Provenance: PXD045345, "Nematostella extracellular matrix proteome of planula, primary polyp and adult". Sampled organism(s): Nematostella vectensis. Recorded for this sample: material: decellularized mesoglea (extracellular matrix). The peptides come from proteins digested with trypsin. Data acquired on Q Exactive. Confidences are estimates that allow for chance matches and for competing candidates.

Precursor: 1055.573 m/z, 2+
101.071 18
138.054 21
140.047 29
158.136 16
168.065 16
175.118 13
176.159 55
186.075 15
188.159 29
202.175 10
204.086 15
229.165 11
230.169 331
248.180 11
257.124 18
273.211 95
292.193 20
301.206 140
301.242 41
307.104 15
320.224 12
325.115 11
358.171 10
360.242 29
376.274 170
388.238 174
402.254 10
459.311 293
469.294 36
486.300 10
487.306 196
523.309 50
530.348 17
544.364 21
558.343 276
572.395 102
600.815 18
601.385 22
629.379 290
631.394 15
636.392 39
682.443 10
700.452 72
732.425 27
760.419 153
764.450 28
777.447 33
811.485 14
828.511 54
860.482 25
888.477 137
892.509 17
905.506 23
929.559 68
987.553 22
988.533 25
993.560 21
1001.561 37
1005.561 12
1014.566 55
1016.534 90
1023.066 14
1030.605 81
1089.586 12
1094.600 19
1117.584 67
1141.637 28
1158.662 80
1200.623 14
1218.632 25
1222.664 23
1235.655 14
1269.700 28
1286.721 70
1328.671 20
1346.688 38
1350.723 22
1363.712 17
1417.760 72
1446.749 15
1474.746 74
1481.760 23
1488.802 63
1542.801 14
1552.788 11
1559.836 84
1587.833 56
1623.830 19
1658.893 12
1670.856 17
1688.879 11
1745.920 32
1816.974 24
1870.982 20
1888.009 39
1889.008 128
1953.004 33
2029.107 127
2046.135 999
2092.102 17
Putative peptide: [+229.1629]-ASVAAMQQTTQQIM[+15.9949]K[+229.1629]
Reliability: very high
Mods: a TMT 6/10/11-plex tag on the N-terminus, oxidation on M14 and a TMT 6/10/11-plex tag on K15 | Theoretical neutral mass: 2109.1328 Da | Backbone bonds with an ion: 14 of 14 | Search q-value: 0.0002 | Precursor neutral mass: 2109.131 Da | Order not shown by the fragments: none
Peak identities:
y1 376.274
y2 523.309
y3 636.392
y4 764.450
y5 892.509
y6 993.560
y7 1094.600
y8 1222.664
y9 1350.723
y10 1481.760
y11 1552.788
y12 1623.830
b1 301.206
b2 388.238
b3 487.306
b4 558.343
b5 629.379
b6 760.419
b7 888.477
b8 1016.534
b9 1117.584
b10 1218.632
b11 1346.688
b12 1474.746
b13 1587.833
y3-64 572.395
y4-64 700.452
y5-64 828.511
y6-64 929.559
y7-64 1030.605
y8-64 1158.662
y9-64 1286.721
y10-64 1417.760
y11-64 1488.802
y13-64 1658.893
b3-18 469.294
b10-18 1200.623
b11-18 1328.671
b14-64 1670.856
a1 273.211
a2 360.242
a3 459.311
a4 530.348
a5 601.385
a6 732.425
a7 860.482
a9 1089.586
a12 1446.749
a13 1559.836
QQ internal 257.124
QQT internal 358.171
Imm-Q 101.071
intact tag 230.169